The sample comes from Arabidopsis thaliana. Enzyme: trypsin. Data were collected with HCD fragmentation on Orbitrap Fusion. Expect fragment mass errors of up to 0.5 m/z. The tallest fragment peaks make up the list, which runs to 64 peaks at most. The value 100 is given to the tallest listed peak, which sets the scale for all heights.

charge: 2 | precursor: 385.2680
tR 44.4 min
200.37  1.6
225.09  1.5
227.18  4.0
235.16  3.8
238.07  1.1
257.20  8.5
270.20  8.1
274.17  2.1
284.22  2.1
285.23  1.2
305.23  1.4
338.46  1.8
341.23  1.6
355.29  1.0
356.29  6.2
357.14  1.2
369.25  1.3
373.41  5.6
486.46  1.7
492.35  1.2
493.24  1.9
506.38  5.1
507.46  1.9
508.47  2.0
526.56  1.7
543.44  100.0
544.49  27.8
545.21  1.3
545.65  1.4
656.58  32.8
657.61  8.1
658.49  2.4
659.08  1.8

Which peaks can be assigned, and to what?
b(2) = 227.18 | y(2)-NH3 = 257.20 | y(2) = 274.17 | b(3) = 284.22 | y(3)-NH3 = 356.29 | y(3)-NH3 iso1 = 357.14 | y(3) = 373.41 | y(5) = 543.44 | y(5) iso1 = 544.49 | y(6) = 656.58 | y(6) iso1 = 657.61

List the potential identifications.
1. IIGIVVR [0.99]

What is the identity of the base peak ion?
The peak at m/z 543.44 is assigned to y(5), which represents the last 5 residues (GIVVR), charge 1+.